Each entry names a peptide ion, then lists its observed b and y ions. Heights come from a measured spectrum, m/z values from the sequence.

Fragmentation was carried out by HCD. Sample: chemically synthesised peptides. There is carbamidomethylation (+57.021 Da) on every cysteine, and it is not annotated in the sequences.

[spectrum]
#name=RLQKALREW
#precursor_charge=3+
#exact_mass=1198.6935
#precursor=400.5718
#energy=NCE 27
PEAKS
199.629/2% b3²⁺, 205.097/6% y1, 263.677/3% b4²⁺, 270.192/42% b2, 299.195/37% b5²⁺, 302.166/1% y4²⁺, 337.685/9% y5²⁺, 355.737/3% b6²⁺, 398.251/59% b3, 401.732/10% y6²⁺
433.788/6% b7²⁺, 490.241/27% y3, 498.309/12% b8²⁺, 526.346/34% b4, 597.383/3% b5, 603.325/100% y4, 674.362/99% y5, 802.457/12% y6

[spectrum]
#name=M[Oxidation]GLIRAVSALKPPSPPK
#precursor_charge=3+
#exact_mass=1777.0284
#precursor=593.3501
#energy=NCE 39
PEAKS
147.113/21% y1, 171.113/5% y3²⁺, 205.064/7% b2, 244.166/46% y2, 263.155/3% y5²⁺, 311.682/19% y6²⁺, 318.148/7% b3, 329.689/5% b6²⁺, 341.218/100% y3, 422.739/2% b8²⁺
428.250/14% y4, 431.232/3% b4, 525.303/18% y5, 596.358/2% y12²⁺, 622.356/94% y6, 627.374/6% b12²⁺, 658.370/6% b6, 719.416/5% b14²⁺, 730.951/3% y14²⁺, 750.451/11% y7
757.439/4% b7, 787.493/2% y15²⁺, 816.004/3% y16²⁺, 844.471/6% b8, 863.535/2% y8, 915.508/17% b9, 934.572/2% y9, 1021.604/4% y10, 1028.592/14% b10, 1156.687/6% b11

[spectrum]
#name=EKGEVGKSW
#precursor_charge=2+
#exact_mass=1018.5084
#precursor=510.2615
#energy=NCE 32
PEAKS
205.097/69% y1, 258.145/12% b2, 292.129/81% y2, 315.166/13% b3, 420.224/22% y3, 444.209/7% b4, 445.740/39% y8²⁺, 477.246/70% y4, 543.277/7% b5, 576.314/49% y5
705.357/10% y6, 728.394/19% b7, 762.378/100% y7, 815.426/15% b8

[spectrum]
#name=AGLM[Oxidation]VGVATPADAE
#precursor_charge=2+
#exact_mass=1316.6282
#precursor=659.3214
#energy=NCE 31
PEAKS
148.060/40% y1, 219.098/27% y2, 242.150/13% b3, 334.124/12% y3, 389.185/24% b4, 488.254/14% b5, 502.214/100% y5, 545.275/17% b6, 603.262/20% y6, 644.344/16% b7
715.381/13% b8, 816.428/18% b9

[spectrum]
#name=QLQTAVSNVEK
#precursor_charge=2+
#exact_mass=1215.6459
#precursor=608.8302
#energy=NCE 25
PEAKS
147.113/12% y1, 242.150/41% b2, 276.155/13% y2, 370.208/19% b3, 375.224/5% y3, 424.230/1% y8²⁺, 471.256/6% b4, 488.259/12% y9²⁺, 489.267/11% y4, 542.293/4% b5
544.801/2% y10²⁺, 576.299/96% y5, 641.362/3% b6, 675.367/89% y6, 728.394/1% b7, 746.404/63% y7, 847.452/100% y8, 941.505/2% b9, 975.511/83% y9, 1070.548/2% b10
1088.595/7% y10

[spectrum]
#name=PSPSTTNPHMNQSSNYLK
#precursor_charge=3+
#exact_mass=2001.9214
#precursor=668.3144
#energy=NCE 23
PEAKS
185.092/31% b2, 659.814/8% y11²⁺, 817.883/4% y14²⁺, 861.399/8% y15²⁺, 909.926/100% y16²⁺, 953.442/15% y17²⁺